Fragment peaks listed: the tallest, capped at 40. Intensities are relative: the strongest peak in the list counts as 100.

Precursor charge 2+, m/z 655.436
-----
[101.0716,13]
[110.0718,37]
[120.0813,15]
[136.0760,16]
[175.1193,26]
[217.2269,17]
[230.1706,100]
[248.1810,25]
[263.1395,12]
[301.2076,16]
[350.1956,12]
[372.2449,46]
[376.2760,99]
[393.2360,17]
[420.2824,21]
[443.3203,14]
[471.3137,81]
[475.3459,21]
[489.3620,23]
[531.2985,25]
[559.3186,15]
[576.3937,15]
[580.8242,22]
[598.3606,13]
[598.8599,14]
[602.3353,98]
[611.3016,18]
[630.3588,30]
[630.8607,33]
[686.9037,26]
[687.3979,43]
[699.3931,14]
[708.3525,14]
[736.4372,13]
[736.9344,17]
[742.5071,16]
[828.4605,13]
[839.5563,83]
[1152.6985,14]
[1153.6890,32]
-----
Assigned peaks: y(1) = 376.2760, y(2) = 489.3620, y(5) = 742.5071, y(6) = 839.5563, y(6)²⁺ = 420.2824, b(1) = 301.2076, b(2) = 372.2449, b(3) = 471.3137, a(3) = 443.3203, tag ion = 230.1706
Peptide call: (+229.16)-AAVPPGVLK(+229.16) [0.99]
Elemental formula: C56[13C]8H110N12[15N]2O14
Theoretical neutral mass: 1308.8535 Da
Matched intensity: 42%
Order not fixed by the main ion series: P5-V7

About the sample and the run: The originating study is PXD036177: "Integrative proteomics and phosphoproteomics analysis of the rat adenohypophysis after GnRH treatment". The sample material stems from Rattus norvegicus. The sample: material: adenohypophysis; multiplexed conditions: negative control and GnRH (gonadorelin) treated. Digestion enzyme: trypsin. Instrument: Q Exactive HF (fragmentation by HCD).